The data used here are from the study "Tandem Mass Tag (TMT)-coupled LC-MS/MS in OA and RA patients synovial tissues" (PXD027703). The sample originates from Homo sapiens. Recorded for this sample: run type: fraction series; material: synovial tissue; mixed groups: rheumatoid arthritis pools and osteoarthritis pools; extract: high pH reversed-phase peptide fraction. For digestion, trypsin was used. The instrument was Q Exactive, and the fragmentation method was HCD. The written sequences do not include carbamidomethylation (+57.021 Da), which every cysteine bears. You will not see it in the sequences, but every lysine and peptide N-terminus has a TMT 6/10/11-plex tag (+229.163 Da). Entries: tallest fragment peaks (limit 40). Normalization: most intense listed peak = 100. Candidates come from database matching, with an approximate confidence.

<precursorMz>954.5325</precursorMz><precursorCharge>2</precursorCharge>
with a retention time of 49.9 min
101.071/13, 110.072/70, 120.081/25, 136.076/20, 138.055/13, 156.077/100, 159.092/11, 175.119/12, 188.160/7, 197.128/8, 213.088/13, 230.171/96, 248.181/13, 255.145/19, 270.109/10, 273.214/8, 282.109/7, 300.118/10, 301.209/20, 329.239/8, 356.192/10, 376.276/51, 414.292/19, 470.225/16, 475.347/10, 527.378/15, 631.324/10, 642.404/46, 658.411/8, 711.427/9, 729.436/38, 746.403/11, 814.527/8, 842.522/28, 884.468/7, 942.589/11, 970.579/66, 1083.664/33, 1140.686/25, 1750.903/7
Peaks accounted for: {"156.077": "y1", "255.145": "y2", "356.192": "y3", "301.209": "b1", "414.292": "b2", "527.378": "b3", "642.404": "b4", "729.436": "b5", "842.522": "b6", "970.579": "b7", "1083.664": "b8", "1140.686": "b9", "711.427": "b5-18", "273.214": "a1", "814.527": "a6", "942.589": "a7", "213.088": "PD internal", "270.109": "GPD internal", "282.109": "PDS-18 internal", "300.118": "PDS internal", "101.071": "immonium Q", "110.072": "immonium H", "230.171": "tag ion"}
Call: ALLDSLQLGPDSLTVH (confidence 0.99)
PTMs: only the fixed ones
Formula: C82[13C]4H143N20[15N]O27
Calculated monoisotopic mass: 1907.0567 Da
Precursor error: -3.3 ppm
Explained intensity: 74%
Bonds covered: 12 of 15
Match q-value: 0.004
Source protein: Neutral alpha-glucosidase AB (GANAB, Q14697)
Position in protein: 62-77
Protein's organism: Homo sapiens
Precursor neutral mass: 1907.050 Da
Peptide ends: one end was not made by the enzyme
Residues the ladder does not order: P10-L13